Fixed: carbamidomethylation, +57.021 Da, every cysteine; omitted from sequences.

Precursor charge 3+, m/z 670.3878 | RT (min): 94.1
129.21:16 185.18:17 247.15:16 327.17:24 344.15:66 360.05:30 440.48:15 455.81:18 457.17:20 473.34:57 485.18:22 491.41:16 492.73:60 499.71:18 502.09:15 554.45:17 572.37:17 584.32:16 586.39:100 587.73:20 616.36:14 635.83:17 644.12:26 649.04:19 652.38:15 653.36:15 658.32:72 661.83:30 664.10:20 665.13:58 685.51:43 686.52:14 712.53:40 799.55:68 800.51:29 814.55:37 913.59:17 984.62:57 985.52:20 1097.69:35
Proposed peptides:
  IDRTQAEVALLNVLINAR: confident, 99%
Calculated mass: 2008.1429 Da | Precursor error: -0.7 ppm | Cleavages seen: 8 of 17 | Neutral mass: 2008.142 Da
Assignments:
129.21 16 ?
185.18 17 ?
247.15 16 ?
327.17 24 ?
344.15 66 ?
360.05 30 ?
440.48 15 ?
455.81 18 ?
457.17 20 b8(2+) or y8(2+)
473.34 57 y4
485.18 22 ?
491.41 16 ?
492.73 60 b9(2+)
499.71 18 ?
502.09 15 ?
554.45 17 ?
572.37 17 ?
584.32 16 ?
586.39 100 y5
587.73 20 ?
616.36 14 ?
635.83 17 ?
644.12 26 ?
649.04 19 ?
652.38 15 ?
653.36 15 ?
658.32 72 ?
661.83 30 ?
664.10 20 ?
665.13 58 ?
685.51 43 y6
686.52 14 y6 M+1
712.53 40 b13(2+)
799.55 68 y7
800.51 29 y7 M+1
814.55 37 b7
913.59 17 b8
984.62 57 b9
985.52 20 b9 M+1
1097.69 35 b10

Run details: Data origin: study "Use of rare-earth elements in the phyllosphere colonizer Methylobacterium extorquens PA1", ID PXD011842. Source organism: Methylorubrum extorquens PA1. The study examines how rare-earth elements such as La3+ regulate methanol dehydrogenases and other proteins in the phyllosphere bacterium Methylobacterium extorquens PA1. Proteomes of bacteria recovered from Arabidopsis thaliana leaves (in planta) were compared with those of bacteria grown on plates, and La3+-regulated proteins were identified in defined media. Conditions of this sample: strain: PA1; material: bacterial cells; setting: in planta (Arabidopsis thaliana phyllosphere). Peptides were produced with trypsin as the protease. For these measurements the instrument was Orbitrap Fusion and fragmentation was done by HCD. Low-resolution MS/MS; allow 0.5 m/z on fragment masses.